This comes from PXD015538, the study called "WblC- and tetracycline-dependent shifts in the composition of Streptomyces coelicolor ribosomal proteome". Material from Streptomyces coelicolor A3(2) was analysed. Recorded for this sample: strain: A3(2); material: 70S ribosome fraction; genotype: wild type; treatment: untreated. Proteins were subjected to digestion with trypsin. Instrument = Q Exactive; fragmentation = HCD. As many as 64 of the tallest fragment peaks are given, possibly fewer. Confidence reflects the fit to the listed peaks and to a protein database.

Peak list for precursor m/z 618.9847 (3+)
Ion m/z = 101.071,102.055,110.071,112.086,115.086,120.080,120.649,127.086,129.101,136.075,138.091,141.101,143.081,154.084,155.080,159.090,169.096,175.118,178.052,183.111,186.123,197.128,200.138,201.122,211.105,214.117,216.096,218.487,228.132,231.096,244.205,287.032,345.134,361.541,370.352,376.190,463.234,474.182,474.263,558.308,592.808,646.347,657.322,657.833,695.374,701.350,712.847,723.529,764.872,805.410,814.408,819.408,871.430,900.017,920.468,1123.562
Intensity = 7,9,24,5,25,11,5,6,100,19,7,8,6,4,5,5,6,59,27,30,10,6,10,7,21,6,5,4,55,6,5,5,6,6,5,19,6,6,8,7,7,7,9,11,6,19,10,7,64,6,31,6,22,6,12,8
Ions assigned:
y12(2+) 764.872
y1 175.118
b2 228.132
y13(2+) 814.408
immonium H 110.071
y14(2+) 871.430
b2-17 211.105
int. NV-28 186.123
y11-17(2+) 712.847
a2 200.138
y10(2+) 657.322
immonium E 102.055
immonium Q 101.071
y4-17 558.308
y9(2+) 592.808
y7-17(2+) 463.234
y5-17 695.374
y13-18(2+) 805.410
int. TE 231.096
int. SQEE 474.182
int. NV 214.117
int. SQ 216.096
immonium R-17 112.086
Interpretation: LNVSQEELTEHLMRR
Match probability: 0.90
Modified residues: none
Elemental formula: C77H131N25O26S
Monoisotopic mass: 1853.9418 Da
Mass error: -5.1 ppm
Intensity explained: 49%
Backbone bonds with an ion: 6 of 14
Protein match: Trigger factor (tig, Q9F314)
Residues: 367-381
Organism: Streptomyces coelicolor
Measured neutral mass: 1853.932 Da